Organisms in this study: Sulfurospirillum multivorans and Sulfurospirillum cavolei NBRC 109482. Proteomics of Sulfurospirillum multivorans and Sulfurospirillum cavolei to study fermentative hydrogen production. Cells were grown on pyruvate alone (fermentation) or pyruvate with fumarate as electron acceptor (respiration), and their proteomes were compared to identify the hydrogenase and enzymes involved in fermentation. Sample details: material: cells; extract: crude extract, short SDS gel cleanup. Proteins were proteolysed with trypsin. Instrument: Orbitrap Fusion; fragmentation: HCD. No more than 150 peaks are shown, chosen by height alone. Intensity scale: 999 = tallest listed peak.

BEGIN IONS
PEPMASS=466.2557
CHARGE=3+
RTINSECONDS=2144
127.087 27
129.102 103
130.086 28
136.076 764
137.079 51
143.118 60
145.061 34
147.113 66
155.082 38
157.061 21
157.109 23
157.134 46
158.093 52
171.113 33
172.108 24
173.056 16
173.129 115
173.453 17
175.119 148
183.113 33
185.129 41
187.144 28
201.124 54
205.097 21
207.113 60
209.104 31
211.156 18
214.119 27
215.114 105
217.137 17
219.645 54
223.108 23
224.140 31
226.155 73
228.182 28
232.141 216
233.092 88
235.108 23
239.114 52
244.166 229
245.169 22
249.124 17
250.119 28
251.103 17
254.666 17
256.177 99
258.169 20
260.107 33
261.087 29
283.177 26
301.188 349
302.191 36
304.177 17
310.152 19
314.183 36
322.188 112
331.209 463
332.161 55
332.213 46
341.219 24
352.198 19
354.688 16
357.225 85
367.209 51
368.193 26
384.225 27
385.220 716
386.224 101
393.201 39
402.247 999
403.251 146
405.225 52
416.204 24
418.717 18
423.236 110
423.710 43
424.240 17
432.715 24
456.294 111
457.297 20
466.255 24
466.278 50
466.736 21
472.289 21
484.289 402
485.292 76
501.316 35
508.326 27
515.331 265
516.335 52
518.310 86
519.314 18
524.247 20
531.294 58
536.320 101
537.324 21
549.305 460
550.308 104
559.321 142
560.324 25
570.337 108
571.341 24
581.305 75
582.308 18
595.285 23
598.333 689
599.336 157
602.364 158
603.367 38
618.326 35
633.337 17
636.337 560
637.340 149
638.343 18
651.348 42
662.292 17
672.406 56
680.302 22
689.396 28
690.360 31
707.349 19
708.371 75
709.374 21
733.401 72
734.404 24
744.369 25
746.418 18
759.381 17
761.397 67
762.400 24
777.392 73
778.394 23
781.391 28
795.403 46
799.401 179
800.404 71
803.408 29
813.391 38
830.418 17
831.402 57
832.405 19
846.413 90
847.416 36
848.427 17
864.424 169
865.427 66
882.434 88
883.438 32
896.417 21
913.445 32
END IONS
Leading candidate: LAHTLN[Deamidated]GSSLAVGR
How sure: 0.99
PTMs: deamidation on N6 | Elemental formula: C59H101N19O20 | Error: -1.3 ppm | Share of listed intensity explained: 40% | Backbone bonds with an ion: 12 of 13 | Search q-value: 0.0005 | Source protein: Serine--tRNA ligase (serS, A0AA86DYW1) | Protein's organism: Sulfurospirillum multivorans | Neutral mass: 1395.745 Da | Residues whose order the peaks leave open: L1-A2
Explained peaks:
  157.11 y1-18
  157.13 a2
  158.09 y1-17
  175.12 y1
  185.13 b2
  215.11 y2-17
  232.14 y2
  258.17 y5^2+
  304.18 b3-18
  310.15 internal AHT
  314.18 y3-17
  322.19 b3
  331.21 y3
  332.21 y3 13C
  341.22 internal LAVG
  352.20 internal HTL
  354.69 b7^2+
  385.22 y4-17
  386.22 y4-17 13C
  402.25 y4
  403.25 y4 13C
  405.23 b4-18
  423.24 b4
  424.24 b4 13C
  432.72 b9-18^2+
  466.26 p^3+
  508.33 a5
  515.33 y5
  516.34 y5 13C
  518.31 b5-18
  519.31 b5-18 13C
  536.32 b5
  537.32 b5 13C
  602.36 y6
  603.37 y6 13C
  633.34 b6-18
  651.35 b6
  689.40 y7
  690.36 b7-18
  708.37 b7
  709.37 b7 13C
  746.42 y8
  777.39 b8-18
  778.39 b8-18 13C
  795.40 b8
  864.42 b9-18
  865.43 b9-18 13C
  882.43 b9
  883.44 b9 13C